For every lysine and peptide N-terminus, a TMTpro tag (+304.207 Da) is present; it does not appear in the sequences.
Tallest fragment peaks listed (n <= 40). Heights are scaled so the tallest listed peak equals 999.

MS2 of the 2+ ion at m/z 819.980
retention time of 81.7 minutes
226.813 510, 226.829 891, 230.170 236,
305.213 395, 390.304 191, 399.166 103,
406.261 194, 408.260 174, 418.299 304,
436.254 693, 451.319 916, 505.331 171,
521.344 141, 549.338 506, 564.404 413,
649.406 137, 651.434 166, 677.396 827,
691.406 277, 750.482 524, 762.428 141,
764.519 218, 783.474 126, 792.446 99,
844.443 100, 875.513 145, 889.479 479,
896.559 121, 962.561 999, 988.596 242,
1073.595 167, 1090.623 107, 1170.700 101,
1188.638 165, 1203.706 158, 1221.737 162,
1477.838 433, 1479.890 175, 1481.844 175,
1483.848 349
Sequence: MIQPDWLK
Probability: 0.99
Backbone bonds with an ion: 6 of 7 | Measured neutral mass: 1637.945 Da | Order taken from the database: P4-D5
Ion assignments:
305.213	intact tag
399.166	int(PDW)
408.260	a1
436.254	b1
451.319	y1
521.344	a2
549.338	b2
564.404	y2
649.406	a3
677.396	b3
750.482	y3
889.479	b5
962.561	y5
1073.595	y6-NH3
1090.623	y6
1188.638	b7
1203.706	y7

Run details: Enzyme: trypsin. The experiment used Orbitrap Fusion Lumos as its mass spectrometer.